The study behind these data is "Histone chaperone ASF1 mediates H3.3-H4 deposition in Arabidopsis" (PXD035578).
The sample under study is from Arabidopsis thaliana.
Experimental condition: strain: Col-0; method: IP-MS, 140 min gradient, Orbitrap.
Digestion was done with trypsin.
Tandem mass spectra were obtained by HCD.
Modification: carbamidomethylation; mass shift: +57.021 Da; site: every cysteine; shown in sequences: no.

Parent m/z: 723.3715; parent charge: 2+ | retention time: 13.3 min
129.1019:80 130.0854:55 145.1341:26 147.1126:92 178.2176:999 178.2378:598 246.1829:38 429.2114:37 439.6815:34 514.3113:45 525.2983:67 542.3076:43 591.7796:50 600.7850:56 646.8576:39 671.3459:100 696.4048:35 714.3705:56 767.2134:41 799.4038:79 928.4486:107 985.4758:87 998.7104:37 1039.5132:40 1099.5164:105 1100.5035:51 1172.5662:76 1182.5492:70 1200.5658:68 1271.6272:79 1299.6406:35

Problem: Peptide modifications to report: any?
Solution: No, none to report.

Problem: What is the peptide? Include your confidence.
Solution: SRANIEQEGNTVK (near certain, 99%)

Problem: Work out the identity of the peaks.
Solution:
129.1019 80 y(1)-H2O
130.0854 55 y(1)-NH3
145.1341 26 n/a
147.1126 92 y(1)
178.2176 999 n/a
178.2378 598 n/a
246.1829 38 y(2)
429.2114 37 n/a
439.6815 34 n/a
514.3113 45 a(5)
525.2983 67 n/a
542.3076 43 b(5)
591.7796 50 b(11)-H2O 2+
600.7850 56 b(11) 2+
646.8576 39 n/a
671.3459 100 b(6)
696.4048 35 n/a
714.3705 56 precursor-H2O 2+
767.2134 41 n/a
799.4038 79 b(7)
928.4486 107 b(8)
985.4758 87 b(9)
998.7104 37 n/a
1039.5132 40 n/a
1099.5164 105 b(10)
1100.5035 51 n/a
1172.5662 76 a(11)
1182.5492 70 b(11)-H2O
1200.5658 68 b(11)
1271.6272 79 n/a
1299.6406 35 b(12)

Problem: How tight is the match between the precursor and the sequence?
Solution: Computed m/z 723.3708, giving +1.0 ppm error.

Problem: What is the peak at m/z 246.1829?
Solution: The annotation at m/z 246.1829 is y(2), which stands for the last 2 residues (VK), charge 1+.

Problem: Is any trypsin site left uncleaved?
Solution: Total missed: 1 (after R2).

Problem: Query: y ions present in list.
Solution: y1 and y2.